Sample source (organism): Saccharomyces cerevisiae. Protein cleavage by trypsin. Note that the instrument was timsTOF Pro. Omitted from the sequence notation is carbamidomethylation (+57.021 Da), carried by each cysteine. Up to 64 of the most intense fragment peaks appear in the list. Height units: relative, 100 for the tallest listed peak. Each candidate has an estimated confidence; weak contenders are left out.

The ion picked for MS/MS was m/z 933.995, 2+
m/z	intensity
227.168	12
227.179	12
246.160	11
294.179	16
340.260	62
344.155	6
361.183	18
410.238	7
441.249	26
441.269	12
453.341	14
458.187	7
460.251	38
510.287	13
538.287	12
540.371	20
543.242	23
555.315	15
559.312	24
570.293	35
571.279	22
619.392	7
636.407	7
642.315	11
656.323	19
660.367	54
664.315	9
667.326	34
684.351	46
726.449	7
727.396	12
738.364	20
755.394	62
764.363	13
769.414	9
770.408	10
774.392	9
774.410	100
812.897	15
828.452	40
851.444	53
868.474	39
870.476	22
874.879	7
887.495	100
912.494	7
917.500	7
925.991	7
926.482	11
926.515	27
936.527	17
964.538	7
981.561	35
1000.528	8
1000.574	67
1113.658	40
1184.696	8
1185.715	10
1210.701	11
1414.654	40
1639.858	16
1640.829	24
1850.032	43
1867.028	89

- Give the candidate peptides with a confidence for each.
  * ILLISNEESNAIEFFK [0.99]

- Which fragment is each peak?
  * 340.260 = b3
* 851.444 = y7-17
* 1414.654 = y12
* 570.293 = y4
* 441.249 = y3
* 1640.829 = y14
* 540.371 = b5
* 294.179 = y2
* 453.341 = b4
* 764.363 = y13^2
* 227.179 = b2
* 664.315 = y11^2
* 912.494 = b8
* 636.407 = b6-18